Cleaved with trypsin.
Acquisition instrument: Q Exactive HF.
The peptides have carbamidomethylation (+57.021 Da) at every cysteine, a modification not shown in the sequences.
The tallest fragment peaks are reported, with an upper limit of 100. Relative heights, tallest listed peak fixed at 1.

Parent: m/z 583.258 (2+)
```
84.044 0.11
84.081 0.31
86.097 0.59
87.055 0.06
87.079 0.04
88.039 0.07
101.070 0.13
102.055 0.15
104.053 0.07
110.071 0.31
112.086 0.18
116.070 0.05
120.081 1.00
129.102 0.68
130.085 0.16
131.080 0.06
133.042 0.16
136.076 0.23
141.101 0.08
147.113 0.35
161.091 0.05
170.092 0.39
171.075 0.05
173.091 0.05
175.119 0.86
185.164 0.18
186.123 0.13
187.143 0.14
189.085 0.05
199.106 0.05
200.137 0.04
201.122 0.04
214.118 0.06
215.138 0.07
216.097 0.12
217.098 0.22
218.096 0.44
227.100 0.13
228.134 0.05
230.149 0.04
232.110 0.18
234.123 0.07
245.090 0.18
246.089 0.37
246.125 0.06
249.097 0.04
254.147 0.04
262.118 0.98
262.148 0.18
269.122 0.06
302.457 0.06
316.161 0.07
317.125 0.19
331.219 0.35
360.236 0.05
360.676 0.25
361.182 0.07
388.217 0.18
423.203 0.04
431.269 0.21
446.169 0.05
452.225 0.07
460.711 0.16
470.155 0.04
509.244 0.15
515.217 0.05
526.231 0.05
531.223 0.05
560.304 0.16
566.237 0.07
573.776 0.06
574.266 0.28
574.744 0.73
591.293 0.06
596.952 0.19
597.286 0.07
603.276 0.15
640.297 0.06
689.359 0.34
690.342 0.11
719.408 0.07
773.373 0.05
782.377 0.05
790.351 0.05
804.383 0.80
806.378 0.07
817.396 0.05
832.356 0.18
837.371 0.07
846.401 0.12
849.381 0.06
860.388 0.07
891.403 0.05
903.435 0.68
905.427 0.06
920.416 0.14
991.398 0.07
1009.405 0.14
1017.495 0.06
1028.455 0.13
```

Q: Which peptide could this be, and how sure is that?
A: NMAEEMERR, very strong, 99%

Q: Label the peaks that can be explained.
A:
84.04  immonium E-H2O
87.06  a1
102.06  immonium E
104.05  immonium M
112.09  immonium R-NH3
175.12  y1
218.10  a2
246.09  b2
317.13  b3
331.22  y2
360.68  y5^2
446.17  b4
460.71  y7^2
526.23  y8^2
574.27  y4-NH3
574.74  parent-NH3^2
591.29  y4
832.36  y6-NH3
849.38  y6
920.42  y7
991.40  b8

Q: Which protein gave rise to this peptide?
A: Moesin/ezrin/radixin homolog 1 (A0A7M7TEJ8), residues 386 to 394 (not unique: other genes encoding it, 7).

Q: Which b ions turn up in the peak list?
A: b2, b3, b4 and b8.

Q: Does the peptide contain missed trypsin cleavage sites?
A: 1 missed: after R8.

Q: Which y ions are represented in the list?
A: y1, y2, y4, y5, y6, y7 and y8.